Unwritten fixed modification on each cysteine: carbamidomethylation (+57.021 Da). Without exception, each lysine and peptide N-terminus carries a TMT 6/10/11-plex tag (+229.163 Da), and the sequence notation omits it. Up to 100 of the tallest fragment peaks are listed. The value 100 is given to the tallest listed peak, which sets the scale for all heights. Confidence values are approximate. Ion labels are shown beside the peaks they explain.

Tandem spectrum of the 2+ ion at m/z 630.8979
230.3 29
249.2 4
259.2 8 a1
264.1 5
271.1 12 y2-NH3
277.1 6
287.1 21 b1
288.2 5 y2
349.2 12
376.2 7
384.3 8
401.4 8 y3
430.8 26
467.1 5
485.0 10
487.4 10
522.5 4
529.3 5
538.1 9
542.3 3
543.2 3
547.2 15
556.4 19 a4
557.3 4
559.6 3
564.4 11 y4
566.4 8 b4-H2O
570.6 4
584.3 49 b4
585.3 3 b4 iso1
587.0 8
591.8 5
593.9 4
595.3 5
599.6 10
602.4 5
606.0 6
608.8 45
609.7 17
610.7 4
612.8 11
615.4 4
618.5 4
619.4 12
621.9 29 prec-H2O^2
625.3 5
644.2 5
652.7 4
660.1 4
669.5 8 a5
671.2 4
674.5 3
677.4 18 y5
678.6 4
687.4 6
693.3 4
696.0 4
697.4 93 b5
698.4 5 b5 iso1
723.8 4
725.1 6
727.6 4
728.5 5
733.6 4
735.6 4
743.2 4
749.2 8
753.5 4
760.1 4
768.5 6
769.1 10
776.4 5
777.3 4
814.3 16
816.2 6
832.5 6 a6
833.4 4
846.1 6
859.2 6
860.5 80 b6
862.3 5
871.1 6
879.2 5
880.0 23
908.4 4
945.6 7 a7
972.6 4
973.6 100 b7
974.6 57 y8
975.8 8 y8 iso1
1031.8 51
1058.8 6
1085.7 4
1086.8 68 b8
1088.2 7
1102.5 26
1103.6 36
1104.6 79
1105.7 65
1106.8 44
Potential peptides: {"GPTVIYLIR": "99%"}
Mods: only the fixed ones
Matched intensity: 43%
Bond coverage: 6 of 8
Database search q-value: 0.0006
Protein match: Histidine phosphatase family protein (PAPYR_4111, A0ABQ8UPT9)
Protein's organism: Paratrimastix pyriformis
Observed mass: 1259.781 Da
Residues whose order the peaks leave open: P2-V4

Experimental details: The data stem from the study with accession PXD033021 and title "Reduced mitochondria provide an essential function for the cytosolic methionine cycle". This one is from Paratrimastix pyriformis. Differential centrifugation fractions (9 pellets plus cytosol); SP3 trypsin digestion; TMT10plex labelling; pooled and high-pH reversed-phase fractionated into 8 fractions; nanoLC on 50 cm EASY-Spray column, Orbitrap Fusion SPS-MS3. Conditions of this sample: material: cells; tmt channels: differential centrifugation subcellular fractions (LOPIT). Digestion of the proteins employed trypsin. Spectra from Orbitrap Fusion, fragmentation method CID. Expect fragment mass errors of up to 0.5 m/z.